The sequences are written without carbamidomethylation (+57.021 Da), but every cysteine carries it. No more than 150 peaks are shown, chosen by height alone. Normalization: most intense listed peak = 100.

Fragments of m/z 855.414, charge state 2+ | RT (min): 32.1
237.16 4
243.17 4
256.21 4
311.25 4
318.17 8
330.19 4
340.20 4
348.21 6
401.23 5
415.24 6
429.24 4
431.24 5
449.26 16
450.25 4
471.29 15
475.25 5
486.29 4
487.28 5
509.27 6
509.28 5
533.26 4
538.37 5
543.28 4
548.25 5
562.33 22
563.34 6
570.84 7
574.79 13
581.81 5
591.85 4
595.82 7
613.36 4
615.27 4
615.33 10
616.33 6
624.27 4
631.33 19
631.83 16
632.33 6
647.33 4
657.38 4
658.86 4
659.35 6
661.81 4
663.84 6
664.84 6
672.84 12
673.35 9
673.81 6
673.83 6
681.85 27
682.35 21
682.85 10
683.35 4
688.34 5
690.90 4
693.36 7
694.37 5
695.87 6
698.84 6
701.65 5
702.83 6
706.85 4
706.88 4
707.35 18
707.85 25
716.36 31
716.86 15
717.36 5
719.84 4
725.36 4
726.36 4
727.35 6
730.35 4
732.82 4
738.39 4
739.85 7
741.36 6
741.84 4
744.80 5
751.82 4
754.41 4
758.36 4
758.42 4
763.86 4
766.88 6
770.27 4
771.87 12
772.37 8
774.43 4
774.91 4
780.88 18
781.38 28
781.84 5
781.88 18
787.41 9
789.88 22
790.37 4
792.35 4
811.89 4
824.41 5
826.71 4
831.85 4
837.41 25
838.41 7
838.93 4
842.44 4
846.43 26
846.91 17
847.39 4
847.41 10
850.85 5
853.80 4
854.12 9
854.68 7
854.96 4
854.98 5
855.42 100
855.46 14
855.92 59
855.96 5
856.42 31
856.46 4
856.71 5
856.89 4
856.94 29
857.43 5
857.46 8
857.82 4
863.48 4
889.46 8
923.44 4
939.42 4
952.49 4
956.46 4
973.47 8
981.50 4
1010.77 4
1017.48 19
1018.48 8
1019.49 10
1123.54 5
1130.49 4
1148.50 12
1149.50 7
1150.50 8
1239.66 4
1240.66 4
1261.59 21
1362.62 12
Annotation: 243.17 = y2-H2O | 256.21 = b2 | 330.19 = y3-H2O | 340.20 = b3-NH3 | 348.21 = y3 | 431.24 = y4-H2O | 449.26 = y4 | 450.25 = y4 iso1 | 486.29 = b4 | 562.33 = y5 | 563.34 = y5 iso1 | 574.79 = b10^2 | 615.33 = b5 | 631.33 = b11^2 | 681.85 = b12^2 | 688.34 = a6 | 693.36 = y6 | 716.36 = b6 | 787.41 = b7 | 789.88 = b14^2 | 846.43 = p-H2O^2 | 923.44 = y8 | 1017.48 = b9 | 1018.48 = b9 iso1 | 1130.49 = b10-H2O | 1148.50 = b10 | 1149.50 = b10 iso1 | 1261.59 = b11 | 1362.62 = b12
Candidate: VRTEETATEMLTSEL (99%)
Backbone bonds with an ion: 10 of 14
From protein: A-kinase anchor protein 12 (AKAP12, Q02952)
Taxon: Homo sapiens
Neutral mass: 1708.813 Da
Order not fixed by the main ion series: V1-R2, T3-E4, T8-E9, S13-E14

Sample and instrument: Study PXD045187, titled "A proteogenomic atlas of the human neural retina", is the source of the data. Organism: Homo sapiens. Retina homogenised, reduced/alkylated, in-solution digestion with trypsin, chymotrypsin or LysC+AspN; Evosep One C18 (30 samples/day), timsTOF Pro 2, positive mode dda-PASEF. Sample conditions: material: neural retina; clinical group: healthy (no visual impairment). Proteolysis: chymotrypsin. The instrument in this experiment was timsTOF Pro 2. Low-resolution MS/MS; allow 0.5 m/z on fragment masses.